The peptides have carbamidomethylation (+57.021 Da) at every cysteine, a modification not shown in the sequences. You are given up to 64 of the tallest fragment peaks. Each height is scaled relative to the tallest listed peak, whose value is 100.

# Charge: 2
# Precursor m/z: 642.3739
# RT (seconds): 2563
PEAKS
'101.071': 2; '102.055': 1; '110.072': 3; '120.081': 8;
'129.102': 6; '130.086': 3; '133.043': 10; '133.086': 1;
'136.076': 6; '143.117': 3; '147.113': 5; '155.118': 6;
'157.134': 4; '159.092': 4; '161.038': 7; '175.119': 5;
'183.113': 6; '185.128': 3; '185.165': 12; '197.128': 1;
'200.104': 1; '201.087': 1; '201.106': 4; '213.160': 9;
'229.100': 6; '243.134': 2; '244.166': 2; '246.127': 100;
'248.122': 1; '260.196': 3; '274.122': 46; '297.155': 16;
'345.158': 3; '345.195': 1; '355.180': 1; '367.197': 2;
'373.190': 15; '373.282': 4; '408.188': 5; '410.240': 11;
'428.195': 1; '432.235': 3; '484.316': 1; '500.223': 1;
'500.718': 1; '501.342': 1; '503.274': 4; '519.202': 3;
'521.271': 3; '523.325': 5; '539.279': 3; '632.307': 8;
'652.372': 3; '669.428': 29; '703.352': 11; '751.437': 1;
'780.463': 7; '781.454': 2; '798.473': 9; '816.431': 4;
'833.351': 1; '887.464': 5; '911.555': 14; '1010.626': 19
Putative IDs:
#1 CIVIEPAQLLK | 0.99
Modified residues: only the fixed ones | Molecular formula: C58H102N14O16S | Calculated mass: 1282.7319 Da | Mass error: +1.1 ppm | Cleavages seen: 8 of 10 | Source protein: Tensin-3 (TNS3, Q68CZ2) | Location: 227-237 | Taxon: Homo sapiens | Order not shown by the fragments: C1-I2, P6-A7
Ion assignments:
147.11 → y1
260.20 → y2
373.28 → y3
501.34 → y4
669.43 → y6
798.47 → y7
911.56 → y8
1010.63 → y9
274.12 → b2
373.19 → b3
129.10 → y1-H2O
130.09 → y1-NH3
484.32 → y4-NH3
780.46 → y7-H2O
781.45 → y7-NH3
355.18 → b3-H2O
133.04 → a1
246.13 → a2
345.20 → a3
185.17 → internal-IV-CO
200.10 → internal-AQ
213.16 → internal-IV
243.13 → internal-IE
297.16 → internal-PAQ
410.24 → internal-PAQL
523.33 → internal-PAQLL
101.07 → immonium Q
102.06 → immonium E

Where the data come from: Sample organism: Homo sapiens. Experimental condition: run type: fraction series; strain: HCCLM3; material: cells; health: hepatocellular carcinoma; method: Q Exactive, data-dependent LC-MS/MS. Fragmentation technique: HCD.